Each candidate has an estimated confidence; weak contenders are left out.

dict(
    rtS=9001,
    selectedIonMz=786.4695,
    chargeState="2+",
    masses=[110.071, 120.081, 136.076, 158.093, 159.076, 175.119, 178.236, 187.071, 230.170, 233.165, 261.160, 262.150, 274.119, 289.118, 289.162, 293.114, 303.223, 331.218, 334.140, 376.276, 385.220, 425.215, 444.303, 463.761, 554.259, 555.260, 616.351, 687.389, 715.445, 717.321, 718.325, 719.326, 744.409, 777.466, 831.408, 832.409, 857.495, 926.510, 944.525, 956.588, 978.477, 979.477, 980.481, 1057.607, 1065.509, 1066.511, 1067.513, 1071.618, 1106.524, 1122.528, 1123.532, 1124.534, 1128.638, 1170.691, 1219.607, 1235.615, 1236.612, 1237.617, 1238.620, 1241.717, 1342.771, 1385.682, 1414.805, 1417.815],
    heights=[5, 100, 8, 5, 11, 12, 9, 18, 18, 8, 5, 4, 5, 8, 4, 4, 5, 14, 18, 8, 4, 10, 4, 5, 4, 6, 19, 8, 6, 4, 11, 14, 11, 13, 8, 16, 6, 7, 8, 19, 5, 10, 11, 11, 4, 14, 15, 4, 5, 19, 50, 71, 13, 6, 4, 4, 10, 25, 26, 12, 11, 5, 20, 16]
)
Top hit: [+229.1629]-TLGDQLSLLLGGR [0.99]
Modified residues: a TMT 6/10/11-plex tag on the N-terminus
Matched intensity: 24%
Bond coverage: 11 of 12
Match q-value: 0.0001
Species: Felis catus
Neutral mass: 1570.924 Da
Stretches of unproven order: none
Interpreted peaks:
  175.119 y1
  289.162 y3
  715.445 y7
  956.588 y9
  1071.618 y10
  1128.638 y11
  1241.717 y12
  331.218 b1
  444.303 b2
  616.351 b4
  744.409 b5
  857.495 b6
  944.525 b7
  1057.607 b8
  1170.691 b9
  158.093 y1-NH3
  385.220 y4-NH3
  926.510 b7-H2O
  303.223 a1
  777.466 precursor-H2O++
  230.170 intact tag

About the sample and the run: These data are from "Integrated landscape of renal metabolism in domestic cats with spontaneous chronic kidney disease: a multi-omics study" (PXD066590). The sample comes from Felis catus. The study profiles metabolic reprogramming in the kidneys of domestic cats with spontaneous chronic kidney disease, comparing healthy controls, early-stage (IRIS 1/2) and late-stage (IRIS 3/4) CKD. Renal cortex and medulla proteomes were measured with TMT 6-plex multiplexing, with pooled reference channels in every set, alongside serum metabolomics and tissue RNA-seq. Sample conditions: material: kidney medulla. Digestion enzyme: trypsin. The instrument in this experiment was Orbitrap Fusion Lumos.